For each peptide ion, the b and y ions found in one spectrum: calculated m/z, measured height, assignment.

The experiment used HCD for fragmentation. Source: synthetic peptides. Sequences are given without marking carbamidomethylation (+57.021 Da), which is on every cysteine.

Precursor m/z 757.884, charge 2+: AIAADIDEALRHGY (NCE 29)
(182.081 1) <y1>
(185.128 74) <b2>
(239.103 3) <y2>
(256.166 68) <b3>
(327.203 13) <b4>
(376.162 29) <y3>
(423.217 2) <y7^2>
(442.230 39) <b5>
(480.730 3) <y8^2>
(532.263 29) <y4>
(537.272 16) <y9^2>
(555.314 7) <b6>
(570.306 3) <b11^2>
(594.786 15) <y10^2>
(630.304 40) <y11^2>
(638.836 11) <b12^2>
(645.347 20) <y5>
(665.823 100) <y12^2>
(667.347 17) <b13^2>
(670.341 5) <b7>
(716.384 29) <y6>
(722.365 14) <y13^2>
(799.383 4) <b8>
(845.426 37) <y7>
(870.420 4) <b9>
(960.453 71) <y8>
(983.504 1) <b10>
(1073.537 38) <y9>
(1139.605 17) <b11>
(1188.564 48) <y10>
(1259.601 32) <y11>
(1276.664 1) <b12>
(1330.639 48) <y12>

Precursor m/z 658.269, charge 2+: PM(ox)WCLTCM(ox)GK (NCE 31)
(147.113 13) <y1>
(204.134 18) <y2>
(245.095 100) <b2>
(351.170 13) <y3>
(431.175 13) <b3>
(443.185 7) <y7^2>
(511.200 21) <y4>
(536.225 2) <y8^2>
(591.205 12) <b4>
(609.742 8) <y9^2>
(612.248 33) <y5>
(704.289 5) <b5>
(725.332 27) <y6>
(805.337 4) <b6>
(885.363 36) <y7>
(965.368 1) <b7>
(1071.442 63) <y8>
(1218.477 6) <y9>

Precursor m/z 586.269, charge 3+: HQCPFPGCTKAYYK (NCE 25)
(147.113 32) <y1>
(262.108 36) <b4^2>
(266.125 42) <b2>
(310.176 20) <y2>
(335.642 12) <b5^2>
(426.155 68) <b3>
(467.229 10) <y7^2>
(473.239 6) <y3>
(523.208 16) <b4>
(544.277 100) <y4>
(642.784 8) <b11^2>
(666.326 20) <y11^2>
(670.277 74) <b5>
(672.372 6) <y5>
(724.316 16) <b12^2>
(746.342 58) <y12^2>
(805.848 8) <b13^2>
(810.371 16) <y13^2>
(824.351 6) <b7>
(933.450 10) <y7>
(990.471 28) <y8>
(1085.429 4) <b9>
(1087.524 78) <y9>

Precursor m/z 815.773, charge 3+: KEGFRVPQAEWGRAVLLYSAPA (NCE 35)
(187.108 100) <y2>
(258.145 5) <y3>
(571.801 1) <b10^2>
(618.336 1) <b5>
(771.402 2) <b13^2>
(806.921 1) <b14^2>
(816.431 7) <y15^2>
(856.455 2) <b15^2>
(912.997 8) <b16^2>
(969.539 10) <b17^2>
(1051.071 3) <b18^2>
(1094.587 6) <y20^2>
(1130.105 10) <b20^2>

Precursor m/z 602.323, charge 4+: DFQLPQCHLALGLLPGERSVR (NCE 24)
(263.103 9) <b2>
(391.161 18) <b3>
(504.245 6) <b4>
(542.317 4) <y10^2>
(559.979 1) <y15^3>
(598.859 3) <y11^2>
(602.665 9) <y16^3>
(634.378 3) <y12^2>
(635.016 100) <y17^3>
(672.711 37) <y18^3>
(715.397 12) <y19^3>
(759.449 1) <y14^2>
(839.464 2) <y15^2>
(952.020 2) <y17^2>

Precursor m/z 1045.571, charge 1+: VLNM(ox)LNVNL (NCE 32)
(213.160 11) <b2>
(246.145 6) <y2>
(327.203 74) <b3>
(345.213 3) <y3>
(459.256 2) <y4>
(474.238 100) <b4>
(572.340 2) <y5>
(587.322 31) <b5>
(701.365 45) <b6>
(800.433 30) <b7>
(914.476 4) <b8>

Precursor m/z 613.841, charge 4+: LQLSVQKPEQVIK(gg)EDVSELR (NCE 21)
(242.150 38) <b2>
(288.203 2) <y2>
(355.234 8) <b3>
(417.246 1) <y3>
(442.266 2) <b4>
(504.278 7) <y4>
(535.982 2) <b13^3>
(541.334 1) <b5>
(545.280 5) <y8^2>
(552.625 1) <y13^3>
(578.996 1) <b14^3>
(595.323 3) <y14^3>
(601.822 3) <y9^2>
(603.346 5) <y5>
(617.339 2) <b15^3>
(625.859 2) <b11^2>
(638.009 4) <y15^3>
(651.357 1) <y10^2>
(671.032 6) <y16^3>
(700.043 35) <y17^3>
(718.373 5) <y6>
(737.737 100) <y18^3>
(780.424 6) <y19^3>
(828.434 6) <y13^2>
(847.416 6) <y7>
(956.510 2) <y15^2>
(1006.045 2) <y16^2>
(1089.553 2) <y8>

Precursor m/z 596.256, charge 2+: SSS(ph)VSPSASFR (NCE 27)
(175.071 10) <b2>
(175.119 6) <y1>
(332.674 11) <y6^2>
(342.070 8) <b3>
(376.190 4) <y7^2>
(409.219 5) <y3>
(480.257 2) <y4>
(528.170 8) <b5>
(567.289 8) <y5>
(664.341 100) <y6>
(751.373 97) <y7>
(850.442 17) <y8>
(1017.440 6) <y9>

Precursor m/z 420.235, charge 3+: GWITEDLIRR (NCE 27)
(175.119 4) <y1>
(244.108 23) <b2>
(279.198 8) <y4^2>
(336.711 4) <y5^2>
(401.233 4) <y6^2>
(451.756 46) <y7^2>
(508.298 100) <y8^2>

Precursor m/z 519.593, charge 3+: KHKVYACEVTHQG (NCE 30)
(204.098 32) <y2>
(266.161 28) <b2>
(328.698 14) <b5^2>
(341.157 22) <y3>
(364.216 28) <b6^2>
(415.677 9) <y7^2>
(442.204 34) <y4>
(444.231 20) <b7^2>
(508.753 17) <b8^2>
(541.273 34) <y5>
(558.287 14) <b9^2>
(608.811 10) <b10^2>
(646.309 17) <y11^2>
(670.315 42) <y6>
(677.340 33) <b11^2>
(714.838 100) <y12^2>
(741.370 9) <b12^2>
(830.346 36) <y7>
(901.383 14) <y8>
(1064.447 9) <y9>
(1163.515 10) <y10>
(1216.614 11) <b10>

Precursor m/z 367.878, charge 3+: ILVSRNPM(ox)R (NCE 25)
(175.119 4) <y1>
(227.175 9) <b2>
(388.695 11) <y6^2>
(438.229 100) <y7^2>
(494.771 65) <y8^2>

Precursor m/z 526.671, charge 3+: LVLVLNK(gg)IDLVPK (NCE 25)
(147.113 2) <y1>
(213.160 44) <b2>
(244.166 45) <y2>
(326.244 8) <b3>
(343.234 5) <y3>
(425.312 4) <b4>
(447.792 1) <b7^2>
(456.318 3) <y4>
(463.787 3) <y7^2>
(520.809 6) <y8^2>
(538.396 2) <b5>
(571.345 13) <y5>
(577.351 22) <y9^2>
(618.390 2) <b10^2>
(626.885 16) <y10^2>
(683.427 100) <y11^2>
(684.429 26) <y6>
(732.961 12) <y12^2>
(894.577 3) <b7>
(926.567 3) <y7>
(1040.610 6) <y8>
(1122.688 19) <b9>
(1153.694 5) <y9>
(1235.772 1) <b10>

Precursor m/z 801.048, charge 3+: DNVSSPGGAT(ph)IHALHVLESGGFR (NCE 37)
(175.119 8) <y1>
(230.077 100) <b2>
(322.187 5) <y2>
(329.146 13) <b3>
(379.209 2) <y3>
(416.178 3) <b4>
(436.230 3) <y4>
(501.262 4) <y9^2>
(523.262 15) <y5>
(652.305 10) <y6>
(661.852 13) <y12^2>
(718.394 5) <y13^2>
(765.389 23) <y7>
(864.457 19) <y8>
(949.967 2) <y18^2>
(1001.516 29) <y9>
(1114.600 19) <y10>
(1185.637 24) <y11>
(1322.696 23) <y12>
(1435.781 4) <y13>

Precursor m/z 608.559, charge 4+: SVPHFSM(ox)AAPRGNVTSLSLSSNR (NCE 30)
(175.119 13) <y1>
(187.108 5) <b2>
(288.659 3) <y5^2>
(376.194 28) <y3>
(421.219 4) <b4>
(463.226 100) <y4>
(568.288 4) <b5>
(576.310 52) <y5>
(590.298 3) <b17^3>
(619.309 5) <b18^3>
(663.342 93) <y6>
(684.828 15) <b13^2>
(734.362 28) <b14^2>
(744.400 5) <y14^2>
(749.043 4) <y21^3>
(784.886 12) <b15^2>
(828.402 32) <b16^2>
(863.458 13) <y8>
(884.944 10) <b17^2>
(928.460 9) <b18^2>
(932.471 4) <y18^2>